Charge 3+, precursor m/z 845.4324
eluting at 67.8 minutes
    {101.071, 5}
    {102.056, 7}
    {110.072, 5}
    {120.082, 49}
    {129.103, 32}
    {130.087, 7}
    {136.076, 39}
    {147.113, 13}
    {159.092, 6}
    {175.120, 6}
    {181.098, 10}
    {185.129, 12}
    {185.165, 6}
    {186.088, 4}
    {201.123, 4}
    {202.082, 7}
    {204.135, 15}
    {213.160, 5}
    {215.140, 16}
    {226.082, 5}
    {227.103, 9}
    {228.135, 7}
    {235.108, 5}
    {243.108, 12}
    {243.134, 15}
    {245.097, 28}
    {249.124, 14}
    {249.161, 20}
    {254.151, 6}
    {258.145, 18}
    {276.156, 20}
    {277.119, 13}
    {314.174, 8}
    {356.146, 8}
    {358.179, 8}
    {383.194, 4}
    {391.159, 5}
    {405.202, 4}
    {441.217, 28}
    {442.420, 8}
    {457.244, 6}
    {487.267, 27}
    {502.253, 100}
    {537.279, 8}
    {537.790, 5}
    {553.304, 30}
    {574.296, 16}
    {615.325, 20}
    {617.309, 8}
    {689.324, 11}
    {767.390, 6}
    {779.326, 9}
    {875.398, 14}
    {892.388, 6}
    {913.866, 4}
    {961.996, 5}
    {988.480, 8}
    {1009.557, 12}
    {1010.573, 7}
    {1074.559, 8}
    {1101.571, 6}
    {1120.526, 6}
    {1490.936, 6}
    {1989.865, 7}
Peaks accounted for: 102.056 = Imm-E, 129.103 = y1-H2O, 130.087 = y1-NH3, 136.076 = Imm-Y, 147.113 = y1, 249.161 = a2, 258.145 = y2-H2O, 276.156 = y2, 356.146 = internal-PEE, 358.179 = internal-PM(+15.99)L, 405.202 = y3, 502.253 = y4, 537.279 = y9++, 615.325 = y5, 779.326 = b7, 892.388 = b8, 988.480 = b9-NH3, 1009.557 = y9-CH4SO
Putative IDs:
1. IYANDSDLLAISNAPM(+15.99)LTIPEEK: 90%
Molecular formula: C111H180N26O39S | Calculated monoisotopic mass: 2533.2622 Da | Mass error: +5.2 ppm | Explained intensity: 41% | Bond coverage: 8 of 22 | Protein match: CheR methyltransferase, SAM binding domain protein (cheR, A0A0B7GXL6) | Residues: 320-342 | Neutral mass: 2533.275 Da
Probably co-isolated: FENQALLWDSPWGK (2+, m/z 845.92): 204.135 = y2, 277.119 = b2, 487.267 = y4, 574.296 = y5, 689.324 = y6, 1101.571 = y9

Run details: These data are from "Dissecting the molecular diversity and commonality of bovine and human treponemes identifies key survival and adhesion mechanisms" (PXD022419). Comparative genomics of bovine digital dermatitis treponemes, human treponemes and a bovine gastrointestinal treponeme, supported by shotgun proteomics of the sequenced strains grown in routine culture. Proteomes were used to confirm expression of genes unique to bovine strains, such as the phosphate utilisation cluster and the mannuronic acid sugar pathway. Experimental condition: material: cell pellet. The digesting enzyme was trypsin. Instrument = Q Exactive.